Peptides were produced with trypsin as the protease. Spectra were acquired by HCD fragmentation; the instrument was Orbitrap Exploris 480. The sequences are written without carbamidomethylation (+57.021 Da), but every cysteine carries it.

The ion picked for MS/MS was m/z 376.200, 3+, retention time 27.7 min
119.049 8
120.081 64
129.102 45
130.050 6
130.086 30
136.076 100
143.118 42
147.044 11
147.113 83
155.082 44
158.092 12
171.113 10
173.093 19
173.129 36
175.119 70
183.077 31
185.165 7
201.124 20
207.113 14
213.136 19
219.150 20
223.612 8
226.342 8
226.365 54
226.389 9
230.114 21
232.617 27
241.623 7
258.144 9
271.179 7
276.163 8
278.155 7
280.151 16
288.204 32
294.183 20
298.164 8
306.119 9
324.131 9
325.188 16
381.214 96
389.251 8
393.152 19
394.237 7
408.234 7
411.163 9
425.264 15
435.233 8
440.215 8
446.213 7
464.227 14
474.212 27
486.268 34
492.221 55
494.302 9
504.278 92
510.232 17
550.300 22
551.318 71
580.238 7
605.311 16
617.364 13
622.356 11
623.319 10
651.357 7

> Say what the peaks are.
- y1, 175.119
- y2, 288.204
- y4, 504.278
- y5, 617.364
- b3, 324.131
- b4, 411.163
- b5, 510.232
- b6, 623.319
- y1-NH3, 158.092
- y2-NH3, 271.179
- y4-H2O, 486.268
- b3-H2O, 306.119
- b4-H2O, 393.152
- b5-H2O, 492.221
- b6-H2O, 605.311

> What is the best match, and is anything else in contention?
- EGHSVLESLR - very high, 99%